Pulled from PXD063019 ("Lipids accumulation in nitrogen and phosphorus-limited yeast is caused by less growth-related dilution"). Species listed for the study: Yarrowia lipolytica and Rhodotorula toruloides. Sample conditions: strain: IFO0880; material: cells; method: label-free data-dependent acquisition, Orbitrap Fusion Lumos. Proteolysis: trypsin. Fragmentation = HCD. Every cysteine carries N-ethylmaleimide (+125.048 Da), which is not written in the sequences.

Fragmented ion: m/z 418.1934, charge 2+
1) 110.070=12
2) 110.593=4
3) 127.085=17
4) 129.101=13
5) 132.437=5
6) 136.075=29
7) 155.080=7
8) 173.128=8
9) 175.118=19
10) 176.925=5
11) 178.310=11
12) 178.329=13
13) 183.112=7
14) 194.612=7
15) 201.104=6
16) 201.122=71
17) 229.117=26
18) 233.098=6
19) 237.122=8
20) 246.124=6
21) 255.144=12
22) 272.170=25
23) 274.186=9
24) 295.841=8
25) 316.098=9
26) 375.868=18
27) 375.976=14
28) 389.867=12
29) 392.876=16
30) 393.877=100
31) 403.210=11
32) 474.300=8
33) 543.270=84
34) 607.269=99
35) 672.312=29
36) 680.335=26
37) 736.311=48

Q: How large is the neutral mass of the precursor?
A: 834.372 Da = 2 × (m/z − 1.00728).

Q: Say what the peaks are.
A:
y1	175.118
y2	272.170
y3	403.210
y5	607.269
y6	736.311
b2	229.117
y2-NH3	255.144
y5-CH4SO	543.270
y6-CH4SO	672.312
a2	201.122

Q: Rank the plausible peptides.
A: VEGM[Oxidation]MPR (0.95)

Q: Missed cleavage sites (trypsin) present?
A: No missed sites.